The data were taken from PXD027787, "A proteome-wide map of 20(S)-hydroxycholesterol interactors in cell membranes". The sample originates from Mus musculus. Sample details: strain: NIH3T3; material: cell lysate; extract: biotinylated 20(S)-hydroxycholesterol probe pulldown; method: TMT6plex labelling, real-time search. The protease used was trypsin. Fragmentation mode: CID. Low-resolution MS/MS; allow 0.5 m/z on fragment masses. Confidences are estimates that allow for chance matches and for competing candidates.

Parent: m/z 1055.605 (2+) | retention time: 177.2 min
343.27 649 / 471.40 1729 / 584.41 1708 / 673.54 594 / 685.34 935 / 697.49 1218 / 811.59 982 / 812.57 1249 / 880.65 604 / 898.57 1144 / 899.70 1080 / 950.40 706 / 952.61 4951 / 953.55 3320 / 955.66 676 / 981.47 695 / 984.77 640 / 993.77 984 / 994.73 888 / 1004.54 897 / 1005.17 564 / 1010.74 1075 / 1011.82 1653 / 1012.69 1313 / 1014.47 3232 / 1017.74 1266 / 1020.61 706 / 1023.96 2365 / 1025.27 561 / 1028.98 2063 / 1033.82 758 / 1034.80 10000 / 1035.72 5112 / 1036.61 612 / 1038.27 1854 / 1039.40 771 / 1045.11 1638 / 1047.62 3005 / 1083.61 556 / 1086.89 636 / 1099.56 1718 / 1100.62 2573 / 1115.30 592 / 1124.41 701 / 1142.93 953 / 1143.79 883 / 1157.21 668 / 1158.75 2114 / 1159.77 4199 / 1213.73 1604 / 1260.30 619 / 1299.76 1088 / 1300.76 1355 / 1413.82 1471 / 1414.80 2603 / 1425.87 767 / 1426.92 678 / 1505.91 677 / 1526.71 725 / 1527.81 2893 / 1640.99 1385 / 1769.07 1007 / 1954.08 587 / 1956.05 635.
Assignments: b1 = 343.27, b2 = 471.40, b3 = 584.41, y6 = 685.34, b4 = 697.49, b5 = 811.59, b6-H2O = 880.65, b6 = 898.57, y9 = 952.61, y9 isotope = 953.55, b7-H2O = 993.77, b7 = 1011.82, b7 isotope = 1012.69, y10 = 1099.56, b8 = 1158.75, y12 = 1299.76, y13 = 1413.82, b11 = 1425.87, b11 isotope = 1426.92
Best candidate: [TMT6plex]-LQILNSIFPGIGC[Carbamidomethyl]PVPR (99%)
Modifications: a TMT 6/10/11-plex tag on the N-terminus and carbamidomethylation on C13 | Backbone bonds with an ion: 9 of 16 | From protein: E3 ubiquitin-protein ligase MARCHF5 (Marchf5, Q3KNM2) | Residues: 176-192 | Organism: Mus musculus